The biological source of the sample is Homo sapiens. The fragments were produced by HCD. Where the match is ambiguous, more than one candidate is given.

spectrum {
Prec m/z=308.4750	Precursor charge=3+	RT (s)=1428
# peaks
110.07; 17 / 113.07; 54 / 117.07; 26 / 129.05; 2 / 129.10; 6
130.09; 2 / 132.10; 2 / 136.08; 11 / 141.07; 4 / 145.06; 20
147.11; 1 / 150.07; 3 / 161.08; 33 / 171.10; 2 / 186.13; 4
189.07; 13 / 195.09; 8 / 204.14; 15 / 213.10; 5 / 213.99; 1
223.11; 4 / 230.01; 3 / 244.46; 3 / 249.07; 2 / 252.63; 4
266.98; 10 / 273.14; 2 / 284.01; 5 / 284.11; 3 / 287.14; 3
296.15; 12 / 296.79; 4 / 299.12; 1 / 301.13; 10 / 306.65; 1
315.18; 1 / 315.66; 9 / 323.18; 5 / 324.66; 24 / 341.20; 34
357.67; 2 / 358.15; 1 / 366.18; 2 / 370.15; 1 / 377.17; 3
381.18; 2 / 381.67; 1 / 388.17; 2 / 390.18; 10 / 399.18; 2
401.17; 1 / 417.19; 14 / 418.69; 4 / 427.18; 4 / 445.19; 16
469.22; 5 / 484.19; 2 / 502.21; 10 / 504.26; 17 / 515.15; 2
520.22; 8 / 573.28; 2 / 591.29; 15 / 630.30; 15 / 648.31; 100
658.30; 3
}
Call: SGMGSYHGK
Match confidence: 99%
Modifications: none; Molecular formula: C38H58N12O13S; Monoisotopic mass: 922.3967 Da; Cleavages seen: 8 of 8; Organism: Homo sapiens; Residues whose order the peaks leave open: none
Annotation: 147.11 y1 | 204.14 y2 | 341.20 y3 | 171.10 y3++ | 504.26 y4 | 252.63 y4++ | 591.29 y5 | 296.15 y5++ | 648.31 y6 | 324.66 y6++ | 390.18 y7++ | 418.69 y8++ | 145.06 b2 | 129.10 y1-H2O | 130.09 y1-NH3 | 186.13 y2-H2O | 323.18 y3-H2O | 573.28 y5-H2O | 287.14 y5-H2O++ | 630.30 y6-H2O | 315.66 y6-H2O++ | 381.18 y7-H2O++ | 381.67 y7-NH3++ | 117.07 a2 | 161.08 int. GM-CO | 189.07 int. GM | 195.09 int. HG | 273.14 int. YH-CO | 301.13 int. YH | 358.15 int. YHG | 370.15 int. SYH-H2O | 388.17 int. SYH | 445.19 int. GSYH | 110.07 H immonium | 136.08 Y immonium